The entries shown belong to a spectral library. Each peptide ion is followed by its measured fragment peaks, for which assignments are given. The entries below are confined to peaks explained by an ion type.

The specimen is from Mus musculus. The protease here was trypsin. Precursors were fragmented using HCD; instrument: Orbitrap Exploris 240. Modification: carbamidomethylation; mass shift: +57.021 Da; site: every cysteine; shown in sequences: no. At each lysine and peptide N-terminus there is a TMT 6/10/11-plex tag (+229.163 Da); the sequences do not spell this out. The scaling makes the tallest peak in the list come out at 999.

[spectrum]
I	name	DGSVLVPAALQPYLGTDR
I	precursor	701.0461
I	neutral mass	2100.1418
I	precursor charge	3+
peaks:
821.401 | 999 = y7
588.310 | 978 = b4
800.458 | 848 = b6
240.131 | 507 = int(PAA)
136.074 | 474 = immonium Y
169.095 | 466 = int(PA)
489.243 | 353 = b3
175.116 | 309 = y1
560.316 | 246 = a4
230.167 | 223 = tag ion
1301.661 | 215 = y12
141.100 | 205 = int(PA-CO)
261.119 | 157 = int(PY)
949.458 | 154 = y8
448.208 | 144 = y4
233.125 | 144 = int(PY-CO)
932.430 | 116 = y8-NH3
561.289 | 115 = y5
724.349 | 115 = y6
1062.539 | 111 = y9
1133.576 | 107 = y10
353.213 | 102 = int(PAAL)
772.463 | 97 = a6
804.374 | 84 = y7-NH3
242.146 | 83 = int(LQ)
570.300 | 82 = b4-H2O
1039.580 | 77 = b9
1204.612 | 74 = y11
345.191 | 70 = b1
481.269 | 69 = int(PAALQ)
157.131 | 67 = int(AL-CO)
374.201 | 57 = int(PYL)
968.546 | 54 = b8
461.248 | 51 = a3
273.114 | 47 = y2-NH3
931.449 | 41 = y8-H2O
466.226 | 38 = y8-H2O^2
185.125 | 35 = int(AL)
647.294 | 35 = int(PYLGTD)
197.125 | 33 = int(VP)
803.388 | 30 = y7-H2O
217.078 | 29 = int(TD)
1187.586 | 28 = y11-NH3
402.213 | 27 = b2
471.231 | 23 = b3-H2O
Est. probability: 99%